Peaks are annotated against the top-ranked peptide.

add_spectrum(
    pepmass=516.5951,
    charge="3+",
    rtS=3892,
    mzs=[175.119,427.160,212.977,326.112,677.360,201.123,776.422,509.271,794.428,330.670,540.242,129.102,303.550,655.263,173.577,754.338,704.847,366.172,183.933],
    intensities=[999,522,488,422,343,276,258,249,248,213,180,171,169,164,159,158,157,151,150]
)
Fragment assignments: 175.119 is y(1) | 326.112 is y(2) | 427.160 is y(3) | 540.242 is y(4) | 754.338 is y(6) | 509.271 is b(5) | 677.360 is b(7)-H2O | 776.422 is b(8)-H2O
Rank 1: VPTPNVSVVDLTC(triox)R
Confidence in the match: good, 90%
Calculated mass: 1546.7661 Da
Neutral mass: 1546.763 Da

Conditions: Species sampled: Bos taurus. Sample details: strain: German Holstein; material: kidney cortex and medulla; medium: total mixed ration, 15% crude protein. Proteolytic enzyme: trypsin. Acquisition instrument: Q Exactive HF.